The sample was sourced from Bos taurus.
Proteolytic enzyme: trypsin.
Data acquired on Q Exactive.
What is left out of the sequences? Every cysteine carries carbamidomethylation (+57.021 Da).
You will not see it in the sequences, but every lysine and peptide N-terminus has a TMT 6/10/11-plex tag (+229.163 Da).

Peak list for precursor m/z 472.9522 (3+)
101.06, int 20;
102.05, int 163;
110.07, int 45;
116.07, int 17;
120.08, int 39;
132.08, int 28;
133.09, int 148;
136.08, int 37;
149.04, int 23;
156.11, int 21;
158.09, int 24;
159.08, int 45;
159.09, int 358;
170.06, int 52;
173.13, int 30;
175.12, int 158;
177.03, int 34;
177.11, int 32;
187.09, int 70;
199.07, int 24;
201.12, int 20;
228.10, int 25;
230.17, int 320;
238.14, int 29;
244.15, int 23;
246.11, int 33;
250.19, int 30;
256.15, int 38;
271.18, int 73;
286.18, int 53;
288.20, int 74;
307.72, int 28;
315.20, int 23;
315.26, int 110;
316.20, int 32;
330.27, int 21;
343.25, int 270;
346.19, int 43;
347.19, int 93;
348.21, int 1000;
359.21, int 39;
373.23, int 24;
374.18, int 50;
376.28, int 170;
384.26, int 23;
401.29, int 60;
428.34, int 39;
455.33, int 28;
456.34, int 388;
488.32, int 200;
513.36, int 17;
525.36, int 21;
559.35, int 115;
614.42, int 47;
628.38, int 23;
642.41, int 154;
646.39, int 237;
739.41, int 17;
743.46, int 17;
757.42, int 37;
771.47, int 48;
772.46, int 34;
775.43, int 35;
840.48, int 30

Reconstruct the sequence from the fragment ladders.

The neutral mass calculated from the precursor m/z 472.9522 and charge 3+ is 1415.835 Da.

From a start of water plus a proton (19.018), the y ions read from the C-terminal end:
y1 175.12: +156.10 = R
y2 288.20: +113.08 = L/I
y3 401.29: +113.09 = L/I
y4 488.32: +87.03 = S
y5 559.35: +71.03 = A
y6 646.39: +87.04 = S
y7 775.43: +129.04 = E
From the end of the y ladder to the whole peptide (MH+): 641.41 = residues not identified by this step

b series, read from the N-terminus, beginning at a proton (1.007):
b1 343.25: +342.24 = L/I with the terminal +229.16
b2 456.34: +113.09 = L/I
b3 642.41: +186.07 = W
b4 771.47: +129.06 = E

Calculated mass 1415.834 Da; matched peptide ILWESASLLR. The ladders do not distinguish L from I.

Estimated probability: 0.99
Ion assignments:
* 102.05 = Imm-E
* 158.09 = y1-NH3
* 159.08 = int(SA)
* 159.09 = Imm-W
* 173.13 = int(SL-CO)
* 175.12 = y1
* 201.12 = int(SL)
* 228.10 = int(SAS-H2O)
* 230.17 = cleaved tag
* 246.11 = int(SAS)
* 271.18 = y2-NH3
* 288.20 = y2
* 315.26 = a1
* 343.25 = b1
* 384.26 = y3-NH3
* 401.29 = y3
* 428.34 = a2
* 456.34 = b2
* 488.32 = y4
* 559.35 = y5
* 614.42 = a3
* 628.38 = y6-H2O
* 642.41 = b3
* 646.39 = y6
* 743.46 = a4
* 757.42 = y7-H2O
* 771.47 = b4
* 775.43 = y7
* 840.48 = b5-H2O